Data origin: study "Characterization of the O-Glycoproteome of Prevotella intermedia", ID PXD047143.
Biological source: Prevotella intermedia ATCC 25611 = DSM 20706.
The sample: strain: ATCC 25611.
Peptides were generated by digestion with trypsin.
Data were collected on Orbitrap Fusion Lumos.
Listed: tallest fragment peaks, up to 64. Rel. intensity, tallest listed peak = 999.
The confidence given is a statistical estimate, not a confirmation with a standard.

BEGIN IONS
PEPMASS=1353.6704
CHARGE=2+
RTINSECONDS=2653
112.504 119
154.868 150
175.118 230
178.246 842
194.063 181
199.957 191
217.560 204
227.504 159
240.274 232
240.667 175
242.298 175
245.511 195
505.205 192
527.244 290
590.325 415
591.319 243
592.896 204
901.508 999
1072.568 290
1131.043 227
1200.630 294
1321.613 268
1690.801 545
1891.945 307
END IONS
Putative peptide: ADGTTVGTLSIC(+57.02)TTQQGNPTLGTGLSR (toss-up)
Measured neutral mass: 2705.326 Da
Fragment ions:
| m/z | ion |
|---|---|
| 175.118 | y1 |
| 527.244 | b6-H2O |
| 590.325 | y6 |
| 901.508 | y9 |
| 1072.568 | y11 |
| 1200.630 | y12 |
| 1690.801 | y16 |